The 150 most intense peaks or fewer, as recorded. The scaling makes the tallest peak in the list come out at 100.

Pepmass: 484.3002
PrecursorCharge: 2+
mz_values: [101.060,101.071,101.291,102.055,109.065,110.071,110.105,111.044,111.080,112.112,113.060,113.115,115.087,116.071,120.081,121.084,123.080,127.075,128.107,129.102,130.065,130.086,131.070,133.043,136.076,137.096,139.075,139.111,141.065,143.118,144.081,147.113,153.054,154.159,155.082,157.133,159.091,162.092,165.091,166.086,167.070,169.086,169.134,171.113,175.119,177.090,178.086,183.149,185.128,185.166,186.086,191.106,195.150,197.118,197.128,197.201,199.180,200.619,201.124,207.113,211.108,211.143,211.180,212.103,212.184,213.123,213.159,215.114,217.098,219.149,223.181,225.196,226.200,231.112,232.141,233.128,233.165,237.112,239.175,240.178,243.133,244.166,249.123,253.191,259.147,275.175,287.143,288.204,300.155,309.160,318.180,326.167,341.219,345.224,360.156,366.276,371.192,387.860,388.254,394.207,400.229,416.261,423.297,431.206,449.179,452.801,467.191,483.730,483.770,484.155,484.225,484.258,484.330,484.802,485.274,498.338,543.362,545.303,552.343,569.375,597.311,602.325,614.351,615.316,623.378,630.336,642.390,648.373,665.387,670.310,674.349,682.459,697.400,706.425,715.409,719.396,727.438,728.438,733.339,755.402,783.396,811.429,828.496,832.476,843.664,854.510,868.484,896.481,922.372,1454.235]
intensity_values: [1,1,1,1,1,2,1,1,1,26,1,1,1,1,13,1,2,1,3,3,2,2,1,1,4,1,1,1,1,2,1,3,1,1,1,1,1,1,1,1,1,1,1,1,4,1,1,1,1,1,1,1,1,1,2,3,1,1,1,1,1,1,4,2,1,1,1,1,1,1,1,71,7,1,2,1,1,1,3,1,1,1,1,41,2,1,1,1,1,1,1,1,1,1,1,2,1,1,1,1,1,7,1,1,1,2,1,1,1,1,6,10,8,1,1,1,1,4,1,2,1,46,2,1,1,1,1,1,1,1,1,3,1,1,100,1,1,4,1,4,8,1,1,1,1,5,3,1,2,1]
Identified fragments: 175.119 -> y1+ +R, 232.141 -> y2+ +G, 345.224 -> y3+ +I, 416.261 -> y4+ +A, 545.303 -> y5+ +E, 602.325 -> y6+ +G, 715.409 -> y7+ +L, 828.496 -> y8+ +L, 253.191 -> b2+ +(+26.02)-LL, 366.276 -> b3+ +L, 423.297 -> b4+ +G, 552.343 -> b5+ +E, 623.378 -> b6+ +A, 215.114 -> y2-NH3+, 697.400 -> y7-H2O+, 112.112 -> a1+, 225.196 -> a2+, 143.118 -> int LG-CO, 157.133 -> int AI-CO, 171.113 -> int LG, 185.128 -> int AI, 300.155 -> int LGE, 371.192 -> int LGEA, 102.055 -> E immonium, 113.115 -> a1+ iso1, 226.200 -> a2+ iso1
Best hit: (+26.02)-LLLGEAIGR (confidence 35%)

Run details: The specimen is from Nicotiana benthamiana. Sample conditions: material: leaf nuclear fractions and isolated Cajal bodies; extract: fluorescence-activated sorted nuclei and particles, crosslink reversed; method: label-free, Orbitrap Exploris 480, top20 HCD; pooled peak list. The peptides result from digestion with trypsin. These are deconvoluted peaks, so an ion of higher charge, the precursor included, can appear at its 1+ m/z.